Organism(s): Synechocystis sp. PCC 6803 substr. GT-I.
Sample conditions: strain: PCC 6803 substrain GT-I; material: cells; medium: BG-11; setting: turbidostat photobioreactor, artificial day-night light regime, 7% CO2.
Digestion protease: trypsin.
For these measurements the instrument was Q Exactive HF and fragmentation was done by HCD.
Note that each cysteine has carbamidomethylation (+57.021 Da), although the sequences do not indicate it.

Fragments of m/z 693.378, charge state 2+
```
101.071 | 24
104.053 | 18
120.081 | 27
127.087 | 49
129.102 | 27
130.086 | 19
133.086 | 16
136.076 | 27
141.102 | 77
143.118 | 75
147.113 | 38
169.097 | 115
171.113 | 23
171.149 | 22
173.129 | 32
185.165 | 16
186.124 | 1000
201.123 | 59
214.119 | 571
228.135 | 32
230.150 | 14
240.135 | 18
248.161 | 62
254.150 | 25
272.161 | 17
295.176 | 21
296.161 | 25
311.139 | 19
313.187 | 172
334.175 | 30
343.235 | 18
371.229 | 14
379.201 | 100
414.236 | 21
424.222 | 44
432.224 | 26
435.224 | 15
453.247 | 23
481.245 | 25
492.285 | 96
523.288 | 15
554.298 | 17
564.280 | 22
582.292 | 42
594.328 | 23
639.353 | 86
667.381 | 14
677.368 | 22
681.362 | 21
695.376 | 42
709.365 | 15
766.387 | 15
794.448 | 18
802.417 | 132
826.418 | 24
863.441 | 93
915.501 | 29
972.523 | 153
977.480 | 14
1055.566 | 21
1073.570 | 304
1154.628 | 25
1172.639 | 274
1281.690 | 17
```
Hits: {"NVVTGIYFLMTK": "99%"}
Mods: none
Explained intensity: 79%
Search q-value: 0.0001
From protein: Sll1188 protein (sll1188, P72845)
Residues the ladder does not order: N1-V2
What each peak is: 104.053 -> Imm-M, 120.081 -> Imm-F, 129.102 -> y1-H2O, 130.086 -> y1-NH3, 136.076 -> Imm-Y, 147.113 -> y1, 173.129 -> VT-CO internal, 186.124 -> a2, 201.123 -> VT internal, 214.119 -> b2, 230.150 -> y2-H2O, 248.161 -> y2, 254.150 -> TGI-H2O internal, 272.161 -> TGI internal, 295.176 -> b3-H2O, 296.161 -> b3-NH3, 311.139 -> YF internal, 313.187 -> b3, 334.175 -> GIY internal, 371.229 -> VTGI internal, 379.201 -> y3, 414.236 -> b4, 424.222 -> IYF internal, 435.224 -> TGIY internal, 453.247 -> b5-H2O, 481.245 -> GIYF internal, 492.285 -> y4, 639.353 -> y5, 802.417 -> y6, 915.501 -> y7, 972.523 -> y8, 1055.566 -> y9-H2O, 1073.570 -> y9, 1154.628 -> y10-H2O, 1172.639 -> y10
Further peaks fit a co-eluting peptide: GIGAGFMQVQLNPGWQFTK/3 at m/z 693.69, with 171.113 -> b2, 228.135 -> b3, 523.288 -> y4, 709.365 -> y5, 766.387 -> y6, 863.441 -> y7, 977.480 -> y8